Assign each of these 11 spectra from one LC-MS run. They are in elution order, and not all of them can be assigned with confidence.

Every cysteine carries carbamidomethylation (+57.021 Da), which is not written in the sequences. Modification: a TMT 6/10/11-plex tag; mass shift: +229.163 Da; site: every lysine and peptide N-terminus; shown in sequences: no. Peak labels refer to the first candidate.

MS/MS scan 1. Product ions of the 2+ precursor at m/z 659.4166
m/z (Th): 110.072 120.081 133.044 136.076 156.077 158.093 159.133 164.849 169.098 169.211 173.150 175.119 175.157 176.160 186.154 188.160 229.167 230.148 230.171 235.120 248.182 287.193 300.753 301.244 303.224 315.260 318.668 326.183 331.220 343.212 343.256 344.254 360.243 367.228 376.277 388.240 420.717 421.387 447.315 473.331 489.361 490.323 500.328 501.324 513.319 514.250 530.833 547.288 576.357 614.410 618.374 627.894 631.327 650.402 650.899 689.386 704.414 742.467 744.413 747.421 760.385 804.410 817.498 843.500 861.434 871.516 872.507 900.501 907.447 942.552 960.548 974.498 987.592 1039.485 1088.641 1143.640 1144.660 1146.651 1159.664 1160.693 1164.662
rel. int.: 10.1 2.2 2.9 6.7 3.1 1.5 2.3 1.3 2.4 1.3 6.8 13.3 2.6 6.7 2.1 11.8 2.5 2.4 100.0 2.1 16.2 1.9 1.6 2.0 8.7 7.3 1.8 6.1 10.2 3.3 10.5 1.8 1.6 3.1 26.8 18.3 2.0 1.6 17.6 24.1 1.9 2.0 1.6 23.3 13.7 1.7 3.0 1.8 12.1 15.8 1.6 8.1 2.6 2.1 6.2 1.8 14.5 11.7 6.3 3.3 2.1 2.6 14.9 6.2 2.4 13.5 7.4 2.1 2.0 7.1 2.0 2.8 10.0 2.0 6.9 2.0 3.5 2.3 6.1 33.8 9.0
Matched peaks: 230.17 intact tag, 376.28 y1, 473.33 a3, 501.32 b3, 388.24 b2, 447.32 y2, 614.41 b4, 817.50 y5, 704.41 y4, 871.52 b6, 576.36 y3, 742.47 b5, 331.22 b1, 303.22 a1, 942.55 b7, 650.90 precursor-NH3 2+, 650.40 precursor-H2O 2+, 360.24 a2
Candidates, best first: {"TGILQEAK": "probable, 90%"}

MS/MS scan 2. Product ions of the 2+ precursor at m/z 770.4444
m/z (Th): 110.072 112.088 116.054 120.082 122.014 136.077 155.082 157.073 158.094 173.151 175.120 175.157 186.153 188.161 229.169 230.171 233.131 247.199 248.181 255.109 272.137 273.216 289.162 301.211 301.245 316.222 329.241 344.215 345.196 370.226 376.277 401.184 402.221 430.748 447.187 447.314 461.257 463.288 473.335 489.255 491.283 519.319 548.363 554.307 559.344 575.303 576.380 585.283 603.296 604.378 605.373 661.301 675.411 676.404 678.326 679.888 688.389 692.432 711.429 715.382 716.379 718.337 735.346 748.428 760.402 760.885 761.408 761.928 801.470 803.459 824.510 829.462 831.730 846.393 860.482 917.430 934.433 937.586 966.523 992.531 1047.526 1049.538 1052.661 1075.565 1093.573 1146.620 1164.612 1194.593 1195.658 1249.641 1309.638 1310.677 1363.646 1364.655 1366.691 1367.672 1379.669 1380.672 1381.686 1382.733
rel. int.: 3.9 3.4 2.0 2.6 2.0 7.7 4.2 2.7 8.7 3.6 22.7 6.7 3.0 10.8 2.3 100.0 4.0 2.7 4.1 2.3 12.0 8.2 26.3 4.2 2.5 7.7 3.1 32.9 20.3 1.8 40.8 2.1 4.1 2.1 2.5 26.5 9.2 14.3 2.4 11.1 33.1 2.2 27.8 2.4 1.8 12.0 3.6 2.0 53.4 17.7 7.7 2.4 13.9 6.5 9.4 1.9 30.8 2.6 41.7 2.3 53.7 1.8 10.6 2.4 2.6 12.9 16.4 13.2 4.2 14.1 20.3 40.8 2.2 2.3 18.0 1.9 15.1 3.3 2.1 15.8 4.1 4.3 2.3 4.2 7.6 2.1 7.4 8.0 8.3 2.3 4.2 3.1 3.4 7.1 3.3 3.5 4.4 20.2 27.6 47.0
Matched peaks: 230.17 intact tag, 716.38 b5, 603.30 b4, 711.43 y4, 376.28 y1, 829.46 b6, 688.39 a5, 548.36 y3, 447.31 y2, 345.20 b1, 824.51 y5, 992.53 b7, 761.93 precursor-NH3 2+, 575.30 a4, 489.26 b3, 461.26 a3, 136.08 imm. Y, 1093.57 b8, 1164.61 b9, 1075.57 b8-H2O, 801.47 a6, 402.22 b2, 937.59 y6, 1146.62 b9-H2O, 585.28 b4-H2O
Candidates, best first: {"DGSNIIYTAK": "secure, 99%"}
Apparently also in the isolation window: NFIAQGPYENR (2+), giving 175.12 y1, 289.16 y2, 491.28 b2, 678.33 y5, 735.35 y6, 803.46 b5, 860.48 b6, 1047.53 y9, 1194.59 y10, 1249.64 b9

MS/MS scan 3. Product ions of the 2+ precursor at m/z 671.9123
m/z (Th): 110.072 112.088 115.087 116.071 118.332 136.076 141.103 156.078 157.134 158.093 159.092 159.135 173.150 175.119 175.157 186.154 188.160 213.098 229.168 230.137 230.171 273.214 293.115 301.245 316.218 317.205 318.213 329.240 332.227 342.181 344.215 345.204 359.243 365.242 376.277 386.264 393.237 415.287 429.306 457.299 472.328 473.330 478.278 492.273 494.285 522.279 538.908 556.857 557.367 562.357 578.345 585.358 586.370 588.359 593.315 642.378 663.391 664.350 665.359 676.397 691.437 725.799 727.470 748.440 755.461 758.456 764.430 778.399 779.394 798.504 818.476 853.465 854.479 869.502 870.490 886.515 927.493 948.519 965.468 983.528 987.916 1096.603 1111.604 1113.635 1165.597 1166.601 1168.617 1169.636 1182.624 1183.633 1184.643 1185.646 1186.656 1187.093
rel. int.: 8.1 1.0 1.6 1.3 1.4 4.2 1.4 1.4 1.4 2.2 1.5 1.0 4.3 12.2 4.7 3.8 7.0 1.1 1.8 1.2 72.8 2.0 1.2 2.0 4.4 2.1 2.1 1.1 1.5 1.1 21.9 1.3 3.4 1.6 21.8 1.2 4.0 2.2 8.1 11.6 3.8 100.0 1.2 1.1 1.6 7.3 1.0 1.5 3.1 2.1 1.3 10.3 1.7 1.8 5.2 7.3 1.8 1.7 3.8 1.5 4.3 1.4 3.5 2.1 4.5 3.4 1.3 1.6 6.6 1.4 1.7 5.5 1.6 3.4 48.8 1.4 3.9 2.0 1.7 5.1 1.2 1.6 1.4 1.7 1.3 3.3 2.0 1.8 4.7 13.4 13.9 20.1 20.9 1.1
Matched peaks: 473.33 y2, 230.17 intact tag, 870.49 b6, 344.22 b1, 376.28 y1, 457.30 b2, 585.36 b3, 429.31 a2, 642.38 b4, 853.47 b6-NH3, 755.46 b5, 316.22 a1, 727.47 a5, 758.46 y5, 869.50 y6-NH3, 557.37 a3, 663.39 precursor-NH3 2+, 588.36 y3, 886.52 y6
Candidates, best first: {"NLQGLDPK": "secure, 99%"}
Apparently also in the isolation window: YEAANWK (2+), giving 522.28 b2, 562.36 y2, 593.32 b3, 664.35 b4, 676.40 y3, 778.40 b5, 818.48 y5

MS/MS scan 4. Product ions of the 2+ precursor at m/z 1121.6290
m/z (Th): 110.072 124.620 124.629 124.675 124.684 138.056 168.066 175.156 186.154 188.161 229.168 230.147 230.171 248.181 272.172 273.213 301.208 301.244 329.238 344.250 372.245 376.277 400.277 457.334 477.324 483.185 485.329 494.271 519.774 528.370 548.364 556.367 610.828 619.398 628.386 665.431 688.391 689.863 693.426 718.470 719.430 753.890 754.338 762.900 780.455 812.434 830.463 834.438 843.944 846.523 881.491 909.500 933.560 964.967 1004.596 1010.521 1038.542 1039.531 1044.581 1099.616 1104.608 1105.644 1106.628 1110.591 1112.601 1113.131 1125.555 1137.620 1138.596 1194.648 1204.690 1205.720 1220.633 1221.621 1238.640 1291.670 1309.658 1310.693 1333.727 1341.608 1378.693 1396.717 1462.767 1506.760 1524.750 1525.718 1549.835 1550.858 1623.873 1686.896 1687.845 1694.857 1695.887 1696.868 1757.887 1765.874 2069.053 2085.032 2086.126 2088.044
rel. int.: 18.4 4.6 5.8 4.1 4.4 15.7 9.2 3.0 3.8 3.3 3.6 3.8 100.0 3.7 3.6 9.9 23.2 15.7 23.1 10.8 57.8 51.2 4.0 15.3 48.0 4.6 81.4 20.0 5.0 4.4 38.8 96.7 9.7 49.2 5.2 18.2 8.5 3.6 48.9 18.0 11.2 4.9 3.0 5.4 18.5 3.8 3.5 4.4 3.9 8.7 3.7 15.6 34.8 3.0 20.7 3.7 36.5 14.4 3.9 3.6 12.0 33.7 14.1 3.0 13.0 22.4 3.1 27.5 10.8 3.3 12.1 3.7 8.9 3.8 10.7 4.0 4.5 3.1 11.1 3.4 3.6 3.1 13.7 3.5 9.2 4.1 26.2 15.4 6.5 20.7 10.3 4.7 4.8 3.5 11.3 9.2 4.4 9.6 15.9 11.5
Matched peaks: 230.17 intact tag, 556.37 b4, 485.33 b3, 372.25 b2, 376.28 y1, 619.40 y4, 693.43 b5, 477.32 y2, 548.36 y3, 1038.54 b8, 933.56 y7, 1105.64 y9, 1137.62 b9, 1549.84 y13, 301.21 b1, 1113.13 precursor-NH3 2+, 1004.60 y8, 1686.90 y14, 780.46 b6, 110.07 imm. H, 665.43 a5, 718.47 y5, 909.50 b7, 457.33 a3, 1204.69 y10, 344.25 a2, 1238.64 b10, 273.21 a1, 610.83 b10-H2O 2+, 1220.63 b10-H2O, 846.52 y6, 1623.87 b14, 762.90 b13 2+, 753.89 b13-H2O 2+, 483.19 int HSEE, 528.37 a4, 1291.67 b11-H2O, 843.94 y14 2+, 812.43 b14 2+, 689.86 b12-H2O 2+, 1378.69 b12-H2O, 1506.76 b13-H2O, 1396.72 b12
Candidates, best first: {"AALAHSEEVTASQVAATK": "secure, 99%"}

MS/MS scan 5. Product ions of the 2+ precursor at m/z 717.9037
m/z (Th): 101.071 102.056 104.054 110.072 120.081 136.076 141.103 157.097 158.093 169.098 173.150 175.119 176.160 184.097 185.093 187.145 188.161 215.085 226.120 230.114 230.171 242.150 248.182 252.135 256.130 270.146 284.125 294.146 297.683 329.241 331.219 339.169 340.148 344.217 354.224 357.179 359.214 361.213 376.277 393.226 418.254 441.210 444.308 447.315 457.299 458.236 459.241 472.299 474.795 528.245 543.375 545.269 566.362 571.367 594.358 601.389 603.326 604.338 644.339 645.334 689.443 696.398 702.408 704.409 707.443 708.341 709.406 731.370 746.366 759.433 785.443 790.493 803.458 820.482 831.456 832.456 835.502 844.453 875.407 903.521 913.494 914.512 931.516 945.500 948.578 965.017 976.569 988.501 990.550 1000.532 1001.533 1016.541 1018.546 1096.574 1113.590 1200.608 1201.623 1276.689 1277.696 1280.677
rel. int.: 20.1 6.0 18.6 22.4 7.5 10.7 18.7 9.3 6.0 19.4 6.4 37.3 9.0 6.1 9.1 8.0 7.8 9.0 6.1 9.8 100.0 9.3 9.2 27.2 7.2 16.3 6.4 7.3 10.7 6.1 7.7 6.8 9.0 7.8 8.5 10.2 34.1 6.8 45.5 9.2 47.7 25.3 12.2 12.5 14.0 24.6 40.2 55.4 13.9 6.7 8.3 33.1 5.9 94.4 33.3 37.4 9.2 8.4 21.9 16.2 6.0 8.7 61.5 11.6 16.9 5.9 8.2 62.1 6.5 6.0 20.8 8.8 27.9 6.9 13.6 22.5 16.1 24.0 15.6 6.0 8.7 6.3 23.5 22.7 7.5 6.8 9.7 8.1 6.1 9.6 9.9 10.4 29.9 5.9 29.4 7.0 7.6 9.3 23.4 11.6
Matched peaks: 230.17 intact tag, 376.28 y1, 459.24 b2, 875.41 b5, 447.32 y2, 976.57 y6, 790.49 y5, 543.38 y3-NH3, 988.50 b6, 344.22 b1, 746.37 b4, 689.44 y4, 102.06 imm. E
Candidates, best first: {"NDWTELAK": "probable, 90%"}

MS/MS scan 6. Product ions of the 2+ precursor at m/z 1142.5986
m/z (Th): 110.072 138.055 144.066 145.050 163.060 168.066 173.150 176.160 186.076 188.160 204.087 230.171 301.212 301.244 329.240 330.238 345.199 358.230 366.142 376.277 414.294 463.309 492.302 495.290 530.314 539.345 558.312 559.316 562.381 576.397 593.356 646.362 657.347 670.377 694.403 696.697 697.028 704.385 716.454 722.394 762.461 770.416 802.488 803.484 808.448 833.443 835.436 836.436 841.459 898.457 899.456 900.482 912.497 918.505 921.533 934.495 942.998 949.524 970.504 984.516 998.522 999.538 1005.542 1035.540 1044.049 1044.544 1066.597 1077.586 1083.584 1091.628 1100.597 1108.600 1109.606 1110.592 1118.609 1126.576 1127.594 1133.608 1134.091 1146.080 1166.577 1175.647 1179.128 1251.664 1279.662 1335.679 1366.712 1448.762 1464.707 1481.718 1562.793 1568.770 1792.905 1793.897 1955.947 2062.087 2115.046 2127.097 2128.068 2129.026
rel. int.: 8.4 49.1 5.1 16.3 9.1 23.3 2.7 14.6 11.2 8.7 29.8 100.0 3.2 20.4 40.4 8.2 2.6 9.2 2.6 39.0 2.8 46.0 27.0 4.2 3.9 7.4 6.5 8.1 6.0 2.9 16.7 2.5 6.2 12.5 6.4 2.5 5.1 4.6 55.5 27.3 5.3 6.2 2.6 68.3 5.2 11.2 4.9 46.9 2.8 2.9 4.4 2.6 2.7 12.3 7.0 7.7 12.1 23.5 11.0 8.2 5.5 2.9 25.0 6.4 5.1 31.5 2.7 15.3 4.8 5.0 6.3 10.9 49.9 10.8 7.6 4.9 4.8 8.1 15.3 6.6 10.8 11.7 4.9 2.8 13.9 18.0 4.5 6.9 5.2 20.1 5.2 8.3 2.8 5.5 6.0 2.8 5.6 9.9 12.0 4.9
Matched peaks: 230.17 intact tag, 803.48 y6, 716.45 y5, 836.44 b5, 463.31 y2, 329.24 b1, 376.28 y1, 722.39 b4, 492.30 b2, 1005.54 y8, 949.52 b6, 301.24 a1, 1481.72 b11, 1335.68 y11, 593.36 b3, 1134.09 precursor-NH3 2+, 1279.66 b9, 918.51 y7, 1175.65 y10, 1166.58 b8, 1568.77 b12, 1133.61 precursor-H2O 2+, 1448.76 y12, 694.40 a4, 1955.95 y16, 562.38 y3, 1793.90 y15 isotope, 808.45 a5, 1562.79 y13, 1464.71 b11-NH3, 704.39 b4-H2O, 1366.71 b10, 1792.91 y15, 1251.66 a9
Candidates, best first: {"VYTENICGLSDSPGVSK": "secure, 99%"}

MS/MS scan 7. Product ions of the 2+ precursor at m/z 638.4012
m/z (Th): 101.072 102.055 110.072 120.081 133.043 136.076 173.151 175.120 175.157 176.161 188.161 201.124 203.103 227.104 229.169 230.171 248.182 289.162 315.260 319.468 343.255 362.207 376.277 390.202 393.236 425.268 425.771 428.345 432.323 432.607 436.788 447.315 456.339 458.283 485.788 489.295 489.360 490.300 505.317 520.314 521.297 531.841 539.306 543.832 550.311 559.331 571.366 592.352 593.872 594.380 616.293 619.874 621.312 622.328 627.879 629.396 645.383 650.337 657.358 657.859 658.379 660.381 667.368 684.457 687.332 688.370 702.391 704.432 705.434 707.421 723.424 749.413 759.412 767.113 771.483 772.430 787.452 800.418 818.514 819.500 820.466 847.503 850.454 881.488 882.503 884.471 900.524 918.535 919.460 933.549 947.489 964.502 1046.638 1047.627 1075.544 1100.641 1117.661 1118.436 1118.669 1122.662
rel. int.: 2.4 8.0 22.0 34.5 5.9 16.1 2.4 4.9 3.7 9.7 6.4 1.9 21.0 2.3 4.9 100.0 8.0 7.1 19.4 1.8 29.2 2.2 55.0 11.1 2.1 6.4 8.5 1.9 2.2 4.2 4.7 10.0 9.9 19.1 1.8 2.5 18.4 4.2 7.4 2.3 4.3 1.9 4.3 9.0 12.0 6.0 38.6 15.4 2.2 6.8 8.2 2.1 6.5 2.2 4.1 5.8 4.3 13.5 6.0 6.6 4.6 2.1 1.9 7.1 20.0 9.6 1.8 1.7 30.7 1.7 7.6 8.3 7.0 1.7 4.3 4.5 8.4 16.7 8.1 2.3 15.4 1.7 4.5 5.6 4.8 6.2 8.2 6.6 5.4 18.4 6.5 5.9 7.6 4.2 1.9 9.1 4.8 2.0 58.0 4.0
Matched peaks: 230.17 intact tag, 376.28 y1, 571.37 b3, 705.43 y4, 343.26 b1, 315.26 a1, 933.55 y6, 592.35 y3, 820.47 y5, 456.34 b2, 900.52 b6, 102.06 imm. E, 505.32 y2, 684.46 b4, 629.40 precursor-H2O 2+, 771.48 b5, 428.35 a2
Candidates, best first: {"LIDLSEK": "favoured, 65%", "LIDISEK": "outside chance, 30%"}
Mass alone cannot separate the I and L versions.

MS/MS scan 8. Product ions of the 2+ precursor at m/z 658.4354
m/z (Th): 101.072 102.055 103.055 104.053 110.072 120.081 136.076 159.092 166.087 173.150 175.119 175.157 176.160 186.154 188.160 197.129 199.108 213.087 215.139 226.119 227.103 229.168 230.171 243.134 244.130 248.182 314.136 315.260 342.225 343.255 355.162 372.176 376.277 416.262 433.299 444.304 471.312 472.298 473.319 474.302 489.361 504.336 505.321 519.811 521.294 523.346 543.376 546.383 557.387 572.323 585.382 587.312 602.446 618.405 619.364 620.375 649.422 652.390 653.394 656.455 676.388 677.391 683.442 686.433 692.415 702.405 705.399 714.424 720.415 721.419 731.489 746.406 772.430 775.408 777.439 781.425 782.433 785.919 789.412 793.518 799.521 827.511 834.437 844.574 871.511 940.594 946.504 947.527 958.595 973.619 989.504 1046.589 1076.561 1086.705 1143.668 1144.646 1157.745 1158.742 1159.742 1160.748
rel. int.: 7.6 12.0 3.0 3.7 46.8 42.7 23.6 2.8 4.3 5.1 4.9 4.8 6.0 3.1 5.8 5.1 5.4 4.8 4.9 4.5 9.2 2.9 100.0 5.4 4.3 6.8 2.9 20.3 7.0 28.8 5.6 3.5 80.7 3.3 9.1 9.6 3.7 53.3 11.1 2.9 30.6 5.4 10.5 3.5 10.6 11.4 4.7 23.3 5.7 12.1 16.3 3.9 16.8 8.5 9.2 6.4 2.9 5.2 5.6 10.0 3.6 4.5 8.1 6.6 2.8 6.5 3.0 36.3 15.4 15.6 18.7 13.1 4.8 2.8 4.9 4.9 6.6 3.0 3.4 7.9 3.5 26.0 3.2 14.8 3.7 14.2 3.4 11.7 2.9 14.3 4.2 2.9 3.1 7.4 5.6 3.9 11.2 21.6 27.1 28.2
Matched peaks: 230.17 intact tag, 376.28 y1, 472.30 b2, 714.42 b4, 489.36 y2, 343.26 b1, 827.51 b5, 315.26 a1, 731.49 y4, 602.45 y3, 585.38 b3, 844.57 y5, 973.62 y6, 940.59 b6, 102.06 imm. E, 444.30 a2, 686.43 a4, 557.39 a3, 372.18 int EIE
Candidates, best first: {"LEIELLK": "secure, 98%"}

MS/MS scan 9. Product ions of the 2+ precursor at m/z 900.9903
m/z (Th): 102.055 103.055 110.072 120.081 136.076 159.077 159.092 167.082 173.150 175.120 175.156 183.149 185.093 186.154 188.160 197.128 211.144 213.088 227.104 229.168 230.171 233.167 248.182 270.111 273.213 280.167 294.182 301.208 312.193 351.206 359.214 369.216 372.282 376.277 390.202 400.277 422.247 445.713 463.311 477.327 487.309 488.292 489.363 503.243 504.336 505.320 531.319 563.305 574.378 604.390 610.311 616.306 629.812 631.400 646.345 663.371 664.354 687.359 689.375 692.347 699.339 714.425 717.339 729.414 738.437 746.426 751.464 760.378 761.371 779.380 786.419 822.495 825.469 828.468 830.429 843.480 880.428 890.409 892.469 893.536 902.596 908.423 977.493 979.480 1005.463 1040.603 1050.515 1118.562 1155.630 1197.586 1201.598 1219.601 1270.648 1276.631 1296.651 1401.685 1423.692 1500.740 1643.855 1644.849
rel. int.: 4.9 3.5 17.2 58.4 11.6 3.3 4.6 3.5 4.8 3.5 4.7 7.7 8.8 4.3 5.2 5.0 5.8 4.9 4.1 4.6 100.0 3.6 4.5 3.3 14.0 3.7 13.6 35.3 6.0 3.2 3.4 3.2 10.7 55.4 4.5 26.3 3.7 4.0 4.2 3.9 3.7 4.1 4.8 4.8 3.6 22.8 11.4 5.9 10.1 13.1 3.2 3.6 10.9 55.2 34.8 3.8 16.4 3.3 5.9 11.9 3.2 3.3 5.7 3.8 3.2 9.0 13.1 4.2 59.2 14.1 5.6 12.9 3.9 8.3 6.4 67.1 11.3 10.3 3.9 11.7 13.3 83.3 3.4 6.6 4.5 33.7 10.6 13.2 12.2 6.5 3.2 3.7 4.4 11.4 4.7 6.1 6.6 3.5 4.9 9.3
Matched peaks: 230.17 intact tag, 761.37 b5, 120.08 imm. F, 376.28 y1, 301.21 b1, 646.35 b4, 1040.60 y7, 400.28 b2, 505.32 y2, 273.21 a1, 604.39 y3, 751.46 y4, 822.50 y5, 1155.63 y8, 692.35 y10-H2O 2+, 893.54 y6, 531.32 b3, 372.28 a2, 1050.52 b8, 979.48 b7, 1197.59 b9, 1401.69 y10, 102.06 imm. E, 1296.65 b10, 1270.65 y9, 488.29 y2-NH3, 892.47 precursor-NH3 2+, 487.31 y2-H2O
Candidates, best first: {"AVMDDFAAFVEK": "secure, 99%"}

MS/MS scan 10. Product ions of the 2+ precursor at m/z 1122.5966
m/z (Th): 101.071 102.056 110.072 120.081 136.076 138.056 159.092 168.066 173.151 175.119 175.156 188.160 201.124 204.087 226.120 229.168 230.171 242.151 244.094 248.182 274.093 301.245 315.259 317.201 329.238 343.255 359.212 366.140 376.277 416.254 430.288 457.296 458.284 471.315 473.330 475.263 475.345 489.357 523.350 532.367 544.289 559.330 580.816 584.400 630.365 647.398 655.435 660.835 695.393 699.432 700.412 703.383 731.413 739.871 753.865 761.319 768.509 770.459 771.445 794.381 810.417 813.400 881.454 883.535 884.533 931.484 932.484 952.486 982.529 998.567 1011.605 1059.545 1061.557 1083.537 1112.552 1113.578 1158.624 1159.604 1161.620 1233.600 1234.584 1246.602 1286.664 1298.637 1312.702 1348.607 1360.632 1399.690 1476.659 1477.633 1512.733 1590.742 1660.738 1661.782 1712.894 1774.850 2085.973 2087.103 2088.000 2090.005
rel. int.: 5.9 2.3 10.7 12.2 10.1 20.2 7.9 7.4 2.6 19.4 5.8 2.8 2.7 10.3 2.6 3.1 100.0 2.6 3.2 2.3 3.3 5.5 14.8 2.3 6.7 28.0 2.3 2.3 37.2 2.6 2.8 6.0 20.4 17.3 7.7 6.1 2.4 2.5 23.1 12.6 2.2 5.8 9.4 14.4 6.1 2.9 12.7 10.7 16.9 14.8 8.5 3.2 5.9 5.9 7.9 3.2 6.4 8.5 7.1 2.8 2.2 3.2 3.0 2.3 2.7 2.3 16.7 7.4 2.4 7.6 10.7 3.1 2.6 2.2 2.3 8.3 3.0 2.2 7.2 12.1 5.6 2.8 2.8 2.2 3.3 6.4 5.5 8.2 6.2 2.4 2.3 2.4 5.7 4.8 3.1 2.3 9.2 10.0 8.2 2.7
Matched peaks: 230.17 intact tag, 343.26 b1, 175.12 y1, 471.32 b2, 932.48 y8, 315.26 a1, 584.40 b3, 655.44 b4, 1233.60 y10, 1011.61 b7, 1113.58 precursor-H2O 2+, 159.09 imm. W, 1348.61 y11, 768.51 b5, 1476.66 y12, 475.26 y4, 101.07 imm. Q, 1312.70 b9, 703.38 y6, 102.06 imm. E
Candidates, best first: {"LQLALQDWDQTVETAQR": "secure, 99%"}

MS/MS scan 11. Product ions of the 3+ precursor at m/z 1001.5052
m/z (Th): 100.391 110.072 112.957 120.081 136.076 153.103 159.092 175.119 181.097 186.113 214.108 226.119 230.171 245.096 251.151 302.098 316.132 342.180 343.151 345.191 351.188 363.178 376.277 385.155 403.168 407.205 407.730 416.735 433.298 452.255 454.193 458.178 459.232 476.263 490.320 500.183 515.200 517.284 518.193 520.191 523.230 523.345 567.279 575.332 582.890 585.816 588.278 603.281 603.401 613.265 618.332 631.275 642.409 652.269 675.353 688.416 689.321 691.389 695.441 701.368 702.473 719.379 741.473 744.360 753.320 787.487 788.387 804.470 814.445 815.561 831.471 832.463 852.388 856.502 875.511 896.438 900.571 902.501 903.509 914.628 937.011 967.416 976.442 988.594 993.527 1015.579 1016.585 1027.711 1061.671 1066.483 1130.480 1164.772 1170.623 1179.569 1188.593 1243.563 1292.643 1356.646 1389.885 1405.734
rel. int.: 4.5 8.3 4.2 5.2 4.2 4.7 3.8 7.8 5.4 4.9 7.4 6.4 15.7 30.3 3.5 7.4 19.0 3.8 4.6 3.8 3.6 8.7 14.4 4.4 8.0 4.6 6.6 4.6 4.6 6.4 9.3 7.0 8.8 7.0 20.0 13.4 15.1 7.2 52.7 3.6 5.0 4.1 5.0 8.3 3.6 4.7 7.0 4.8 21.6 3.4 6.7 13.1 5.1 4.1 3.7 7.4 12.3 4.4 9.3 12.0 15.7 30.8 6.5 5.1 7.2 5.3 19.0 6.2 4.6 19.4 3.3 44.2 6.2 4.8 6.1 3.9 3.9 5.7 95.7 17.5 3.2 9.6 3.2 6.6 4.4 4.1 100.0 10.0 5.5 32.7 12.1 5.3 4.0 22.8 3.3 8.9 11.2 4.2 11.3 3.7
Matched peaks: 1016.59 b8, 903.51 b7, 518.19 int PM(+15.99)ASD, 832.46 b6, 1066.48 y9-CH4SO, 719.38 b5, 1179.57 y10-CH4SO, 788.39 y7-CH4SO, 316.13 int PM(+15.99)A, 230.17 intact tag, 631.28 int PM(+15.99)ASDL, 689.32 y6-CH4SO, 1130.48 y9, 701.37 b5-H2O, 1292.64 y11-CH4SO, 967.42 y8, 1243.56 y10, 459.23 y4-CH4SO, 403.17 int PM(+15.99)AS, 175.12 y1, 753.32 y6, 517.28 b3, 588.28 y5-CH4SO, 618.33 b4, 988.59 a8, 852.39 y7, 804.47 a6, 875.51 a7, 523.23 y4, 814.45 b6-H2O, 136.08 imm. Y, 1356.65 y11, 652.27 y5, 345.19 y3-CH4SO, 1405.73 y12-CH4SO
Candidates, best first: {"GTETTLALPM(+15.99)ASDLLLYDVTENSM(+15.99)R": "secure, 99%"}

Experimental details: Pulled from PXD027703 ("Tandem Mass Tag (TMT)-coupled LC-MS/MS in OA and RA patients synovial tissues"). Sample species: Homo sapiens. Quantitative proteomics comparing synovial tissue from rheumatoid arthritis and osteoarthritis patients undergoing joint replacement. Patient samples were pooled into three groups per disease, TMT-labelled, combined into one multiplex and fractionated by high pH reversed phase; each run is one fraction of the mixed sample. Experimental condition: run type: fraction series; material: synovial tissue; mixed groups: rheumatoid arthritis pools and osteoarthritis pools; extract: high pH reversed-phase peptide fraction. Proteins were cut into peptides with trypsin. Instrument: Q Exactive; fragmentation: HCD.